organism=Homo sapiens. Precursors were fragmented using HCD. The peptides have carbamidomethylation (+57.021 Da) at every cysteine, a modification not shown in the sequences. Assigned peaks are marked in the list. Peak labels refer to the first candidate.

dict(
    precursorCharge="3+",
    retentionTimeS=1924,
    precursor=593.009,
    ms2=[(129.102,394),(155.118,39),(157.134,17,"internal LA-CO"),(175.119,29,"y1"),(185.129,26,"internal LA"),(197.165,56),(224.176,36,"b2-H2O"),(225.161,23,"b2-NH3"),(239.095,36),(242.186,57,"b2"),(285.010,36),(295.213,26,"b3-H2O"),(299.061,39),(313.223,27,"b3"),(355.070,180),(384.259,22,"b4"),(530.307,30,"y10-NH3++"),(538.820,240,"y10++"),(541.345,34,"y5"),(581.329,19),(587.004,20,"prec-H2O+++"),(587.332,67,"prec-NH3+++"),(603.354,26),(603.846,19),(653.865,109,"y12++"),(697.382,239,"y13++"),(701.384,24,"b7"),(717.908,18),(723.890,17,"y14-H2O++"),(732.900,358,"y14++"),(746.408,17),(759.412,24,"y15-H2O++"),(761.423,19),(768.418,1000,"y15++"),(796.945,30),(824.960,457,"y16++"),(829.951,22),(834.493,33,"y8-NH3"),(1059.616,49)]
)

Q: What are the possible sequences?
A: KLAASTEPQGPRPVLGR (almost certain)

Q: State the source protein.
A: START domain-containing protein 10 (STARD10, Q9Y365), residues 3 to 19.

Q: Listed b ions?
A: b2, b3, b4 and b7.

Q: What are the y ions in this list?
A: y1, y5, y10, y12, y13, y14, y15 and y16.

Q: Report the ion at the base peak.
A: The ion observed at m/z 768.418 is y15++. It represents the last 15 residues (AASTEPQGPRPVLGR), charge 2+.